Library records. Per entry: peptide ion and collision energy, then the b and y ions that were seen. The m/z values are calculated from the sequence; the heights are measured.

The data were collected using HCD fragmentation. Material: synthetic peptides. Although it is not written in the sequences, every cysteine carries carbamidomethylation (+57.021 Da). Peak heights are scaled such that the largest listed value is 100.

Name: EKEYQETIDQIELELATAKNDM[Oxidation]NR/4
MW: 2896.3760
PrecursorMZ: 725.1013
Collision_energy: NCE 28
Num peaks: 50
175.119 1 y1
258.145 2 b2
289.162 1 y2
387.187 2 b3
397.185 1 y6^2
404.180 1 b6^2
432.703 2 y7^2
436.197 4 y3
454.703 5 b7^2
464.570 1 y12^3
483.227 7 y8^2
511.245 2 b8^2
518.746 11 y9^2
545.279 2 y14^3
550.251 3 b4
568.759 5 b9^2
575.288 14 y10^2
587.965 1 y15^3
626.307 2 y16^3
632.788 10 b10^2
639.809 23 y11^2
664.002 1 y17^3
665.267 5 y5
678.309 5 b5
689.330 4 b11^2
696.351 45 y12^2
753.852 2 b12^2
760.872 100 y13^2
793.362 4 y6
807.352 6 b6
810.394 1 b13^2
817.414 45 y14^2
864.399 5 y7
874.915 1 b14^2
881.444 15 y15^2
908.400 12 b7
931.457 4 b15^2
938.957 39 y16^2
965.447 5 y8
995.499 8 y17^2
1021.484 5 b8
1036.484 4 y9
1046.023 2 y18^2
1110.544 1 y19^2
1136.511 6 b9
1149.568 1 y10
1264.569 8 b10
1278.611 2 y11
1377.653 1 b11
1391.695 1 y12

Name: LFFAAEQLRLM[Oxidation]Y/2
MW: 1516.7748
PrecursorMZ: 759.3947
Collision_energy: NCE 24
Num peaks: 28
182.081 4 y1
261.160 100 b2
329.117 31 y2
408.228 54 b3
442.201 26 y3
479.265 28 b4
484.747 1 y7^2
520.266 4 y8^2
550.302 19 b5
555.784 3 y9^2
595.340 13 b10^2
598.302 64 y4
629.318 50 y10^2
668.858 33 b11^2
679.345 13 b6
702.853 8 y11^2
711.386 38 y5
807.404 13 b7
839.444 37 y6
920.488 12 b8
968.487 53 y7
1039.524 64 y8
1076.589 31 b9
1110.561 51 y9
1189.673 18 b10
1257.630 44 y10
1336.708 1 b11
1404.698 2 y11

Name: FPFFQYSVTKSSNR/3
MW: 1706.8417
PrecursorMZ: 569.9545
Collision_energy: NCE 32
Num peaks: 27
175.119 5 y1
245.128 40 b2
289.162 1 y2
296.164 7 y5^2
346.688 11 y6^2
376.194 8 y3
392.197 10 b3
396.222 3 y7^2
439.738 7 y8^2
463.226 53 y4
521.270 100 y9^2
539.265 3 b4
585.299 27 y10^2
591.321 27 y5
658.833 84 y11^2
667.324 7 b5
692.369 51 y6
710.351 2 b12^2
732.367 78 y12^2
780.894 26 y13^2
791.437 14 y7
830.387 4 b6
878.469 29 y8
917.419 3 b7
1041.532 33 y9
1169.591 10 y10
1316.659 4 y11

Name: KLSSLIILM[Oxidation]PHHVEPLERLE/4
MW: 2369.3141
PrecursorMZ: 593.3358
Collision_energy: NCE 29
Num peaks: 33
148.060 54 y1
242.186 6 b2
261.145 3 y2
378.255 8 b7^2
378.716 57 y6^2
416.250 6 b4
417.246 10 y3
417.249 10 b11^3
434.797 7 b8^2
443.237 13 y7^2
501.586 4 y12^3
529.334 59 b5
538.973 20 b14^3
546.288 18 y4
561.301 15 y9^2
571.324 9 b15^3
576.975 12 y14^3
614.670 3 y15^3
629.831 33 y10^2
642.419 88 b6
659.372 11 y5
678.357 100 y11^2
693.900 11 b12^2
751.875 42 y12^2
755.503 51 b7
756.425 50 y6
807.955 19 b14^2
808.417 95 y13^2
864.959 59 y14^2
868.587 11 b8
885.468 13 y7
1121.595 8 y9
1121.617 8 y19^2

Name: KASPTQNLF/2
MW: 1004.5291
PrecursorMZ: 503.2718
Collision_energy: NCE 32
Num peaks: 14
166.086 78 y1
200.139 20 b2
243.140 3 b5^2
279.170 11 y2
287.171 22 b3
307.169 5 b6^2
364.190 14 b7^2
420.732 4 b8^2
485.272 21 b5
613.330 45 b6
719.372 4 y6
727.373 100 b7
806.404 3 y7
840.457 35 b8

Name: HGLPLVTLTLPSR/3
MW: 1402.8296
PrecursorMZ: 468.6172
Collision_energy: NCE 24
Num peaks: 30
175.119 3 y1
180.106 3 y3^2
195.088 3 b2
203.116 3 b4^2
236.648 3 y4^2
259.658 1 b5^2
262.151 1 y2
287.171 1 y5^2
308.172 11 b3
309.192 4 b6^2
343.713 3 y6^2
359.204 65 y3
359.716 17 b7^2
394.237 1 y7^2
405.224 4 b4
416.258 2 b8^2
443.771 1 y8^2
466.782 8 b9^2
472.288 31 y4
500.314 1 y9^2
518.309 50 b5
573.336 100 y5
617.377 43 b6
686.420 23 y6
718.425 24 b7
787.467 29 y7
831.509 3 b8
886.536 1 y8
932.556 2 b9
1045.641 1 b10

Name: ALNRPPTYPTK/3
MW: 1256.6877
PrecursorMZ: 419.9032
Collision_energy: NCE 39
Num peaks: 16
147.113 71 y1
185.128 21 b2
228.140 3 b4^2
248.160 64 y2
276.666 4 b5^2
345.213 100 y3
402.219 2 y7^2
455.272 15 b4
480.269 2 y8^2
508.277 15 y4
537.291 13 y9^2
593.833 1 y10^2
609.324 2 y5
706.377 12 y6
750.426 2 b7
803.430 22 y7

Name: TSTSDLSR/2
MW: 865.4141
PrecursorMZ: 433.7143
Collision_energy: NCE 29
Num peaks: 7
175.119 52 y1
189.087 41 b2
375.235 45 y3
490.262 13 y4
577.294 62 y5
678.342 100 y6
765.374 15 y7

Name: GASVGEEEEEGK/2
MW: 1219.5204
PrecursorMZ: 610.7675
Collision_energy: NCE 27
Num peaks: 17
129.066 7 b2
147.113 2 y1
204.134 6 y2
216.098 17 b3
315.166 8 b4
333.177 4 y3
372.188 2 b5
462.219 4 y4
503.222 10 y9^2
546.738 11 y10^2
591.262 4 y5
720.305 12 y6
849.347 12 y7
888.358 4 b9
906.369 100 y8
1005.437 12 y9
1092.469 9 y10

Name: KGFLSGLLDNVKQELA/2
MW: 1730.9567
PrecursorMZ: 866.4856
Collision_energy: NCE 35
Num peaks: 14
186.124 55 b2
203.139 67 y2
333.192 74 b3
446.276 100 b4
460.240 11 y4
533.308 41 b5
588.335 56 y5
590.330 43 b6
687.404 11 y6
700.898 36 b13^2
703.414 95 b7
765.420 23 b14^2
801.446 10 y7
816.498 61 b8

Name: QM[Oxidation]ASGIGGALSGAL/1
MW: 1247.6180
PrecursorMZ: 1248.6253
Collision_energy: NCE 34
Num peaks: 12
132.102 9 y1
203.139 12 y2
276.101 100 b2
347.138 49 b3
347.193 35 y4
434.170 29 b4
460.277 25 y5
491.192 53 b5
604.276 47 b6
661.297 19 b7
718.319 14 b8
789.356 22 b9